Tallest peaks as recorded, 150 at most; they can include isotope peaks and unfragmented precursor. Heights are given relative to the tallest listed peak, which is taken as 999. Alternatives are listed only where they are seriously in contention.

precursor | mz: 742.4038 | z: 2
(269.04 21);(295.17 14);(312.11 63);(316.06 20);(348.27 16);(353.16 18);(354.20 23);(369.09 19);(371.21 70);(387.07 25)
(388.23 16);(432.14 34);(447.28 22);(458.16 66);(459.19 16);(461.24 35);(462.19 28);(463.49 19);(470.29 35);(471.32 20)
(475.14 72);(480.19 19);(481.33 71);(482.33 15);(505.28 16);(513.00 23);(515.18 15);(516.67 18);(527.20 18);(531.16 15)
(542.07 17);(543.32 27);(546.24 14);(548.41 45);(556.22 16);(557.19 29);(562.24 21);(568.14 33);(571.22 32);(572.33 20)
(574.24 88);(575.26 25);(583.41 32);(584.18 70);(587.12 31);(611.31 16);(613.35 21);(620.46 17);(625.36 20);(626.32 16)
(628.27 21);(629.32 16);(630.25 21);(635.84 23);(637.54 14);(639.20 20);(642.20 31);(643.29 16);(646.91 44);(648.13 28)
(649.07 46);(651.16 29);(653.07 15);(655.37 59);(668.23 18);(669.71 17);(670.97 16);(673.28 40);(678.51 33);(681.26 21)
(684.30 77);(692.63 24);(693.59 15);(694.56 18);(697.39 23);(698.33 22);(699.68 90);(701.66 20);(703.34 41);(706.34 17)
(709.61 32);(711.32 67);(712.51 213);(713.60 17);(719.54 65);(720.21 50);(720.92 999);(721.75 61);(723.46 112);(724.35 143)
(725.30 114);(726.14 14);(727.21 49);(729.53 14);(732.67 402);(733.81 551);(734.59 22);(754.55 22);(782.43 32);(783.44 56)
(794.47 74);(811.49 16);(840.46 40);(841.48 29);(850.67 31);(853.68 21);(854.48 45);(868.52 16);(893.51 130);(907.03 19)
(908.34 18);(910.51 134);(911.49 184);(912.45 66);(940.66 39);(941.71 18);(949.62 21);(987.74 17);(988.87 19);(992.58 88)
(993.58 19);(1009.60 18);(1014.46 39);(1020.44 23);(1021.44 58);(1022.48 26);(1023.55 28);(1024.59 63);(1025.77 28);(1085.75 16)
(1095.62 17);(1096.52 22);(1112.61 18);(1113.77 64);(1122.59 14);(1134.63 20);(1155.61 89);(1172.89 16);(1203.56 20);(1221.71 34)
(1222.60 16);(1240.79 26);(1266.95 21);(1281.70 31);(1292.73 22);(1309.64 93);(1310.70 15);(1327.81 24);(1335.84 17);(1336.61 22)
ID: (carb)-MHYVVANRVPVR (probable)
Precursor error: +3.5 ppm; Matched intensity: 17%; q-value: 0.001; Source protein: Antibiotic biosynthesis monooxygenase (BAE27_05600, A0A1E7YNW5); Order taken from the database: M1-H2, A6-R8, P10-R12
Ion assignments:
  371.21 y3+
  470.29 y4+
  910.51 y8+
  312.11 b2+
  475.14 b3+
  574.24 b4+
  673.28 b5+
  1014.46 b8+
  354.20 y3-NH3+
  723.46 y6-NH3+
  794.47 y7-NH3+
  893.51 y8-NH3+
  992.58 y9-NH3+
  1155.61 y10-NH3+
  1096.52 b9-NH3+
  1281.70 a11+
  1309.64 b11+ or y11+
  575.26 b4+ isotope
  993.58 y9-NH3+ isotope

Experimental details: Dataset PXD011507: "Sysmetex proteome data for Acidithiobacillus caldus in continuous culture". Source species: Acidithiobacillus caldus. The sample: strain: DSM 8584; genome: GCF_000175575.2; setting: axenic continuous culture, 38 °C; medium: Mackintosh basal salt medium with 5 mM potassium tetrathionate, pH 2.0. Digested with trypsin. The mass spectrometer used was LTQ Orbitrap Elite, with CID as the fragmentation method. The fragment scans are low resolution (about ±0.5 m/z).